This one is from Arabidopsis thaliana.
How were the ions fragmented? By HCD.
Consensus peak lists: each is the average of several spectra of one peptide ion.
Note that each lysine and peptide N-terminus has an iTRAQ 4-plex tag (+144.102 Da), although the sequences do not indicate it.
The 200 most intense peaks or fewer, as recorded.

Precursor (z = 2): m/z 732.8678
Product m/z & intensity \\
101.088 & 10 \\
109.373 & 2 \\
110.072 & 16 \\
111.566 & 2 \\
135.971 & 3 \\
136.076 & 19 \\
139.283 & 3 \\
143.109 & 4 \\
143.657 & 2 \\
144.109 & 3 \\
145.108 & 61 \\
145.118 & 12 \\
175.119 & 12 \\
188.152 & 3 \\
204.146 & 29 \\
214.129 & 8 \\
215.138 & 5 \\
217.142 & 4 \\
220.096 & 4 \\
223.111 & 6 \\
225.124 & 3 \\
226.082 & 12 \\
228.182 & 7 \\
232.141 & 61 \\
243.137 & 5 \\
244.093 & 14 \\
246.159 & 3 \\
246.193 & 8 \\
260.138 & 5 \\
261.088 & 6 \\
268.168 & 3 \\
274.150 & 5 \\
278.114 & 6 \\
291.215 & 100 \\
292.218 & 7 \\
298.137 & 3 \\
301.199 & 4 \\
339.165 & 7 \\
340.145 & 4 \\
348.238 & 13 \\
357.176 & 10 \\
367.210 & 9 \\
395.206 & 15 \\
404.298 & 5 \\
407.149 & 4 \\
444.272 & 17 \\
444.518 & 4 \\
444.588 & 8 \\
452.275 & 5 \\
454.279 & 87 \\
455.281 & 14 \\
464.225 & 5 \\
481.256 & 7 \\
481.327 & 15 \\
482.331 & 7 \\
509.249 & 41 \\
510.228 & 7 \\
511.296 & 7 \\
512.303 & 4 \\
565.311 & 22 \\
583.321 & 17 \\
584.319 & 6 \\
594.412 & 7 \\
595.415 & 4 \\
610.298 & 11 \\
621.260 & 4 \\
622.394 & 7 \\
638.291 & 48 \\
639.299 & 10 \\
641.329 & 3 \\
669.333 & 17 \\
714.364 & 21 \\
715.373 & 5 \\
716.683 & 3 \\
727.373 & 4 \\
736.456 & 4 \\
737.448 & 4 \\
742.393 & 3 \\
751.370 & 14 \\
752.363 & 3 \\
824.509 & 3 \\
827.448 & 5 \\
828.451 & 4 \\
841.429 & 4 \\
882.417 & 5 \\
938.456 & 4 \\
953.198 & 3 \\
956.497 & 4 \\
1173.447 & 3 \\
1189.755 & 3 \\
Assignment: SYNELMEYK
Confidence: very strong, 99%
Modified residues: only the fixed ones
Matched intensity: 69%
Source protein: V-type proton ATPase subunit a3 (VHA-a3, Q8W4S4)
Species: Arabidopsis thaliana
Peak labels: 136.076 Imm-Y | 145.108 tag ion | 204.146 a1 | 215.138 EL-CO internal | 225.124 EL-H2O internal | 226.082 NE-H2O internal | 232.141 b1 | 243.137 EL internal | 244.093 NE internal | 261.088 ME internal | 278.114 YN internal | 291.215 y1 | 292.218 y1 M+1 | 339.165 NEL-H2O internal | 357.176 NEL internal | 367.210 a2 | 395.206 b2 | 454.279 y2 | 455.281 y2 M+1 | 481.256 a3 | 509.249 b3 | 565.311 y3-H2O | 583.321 y3 | 584.319 y3 M+1 | 610.298 a4 | 621.260 b4-NH3 | 638.291 b4 | 639.299 b4 M+1 | 714.364 y4 | 715.373 y4 M+1 | 751.370 b5 | 752.363 b5 M+1 | 827.448 y5 | 828.451 y5 M+1 | 882.417 b6 | 956.497 y6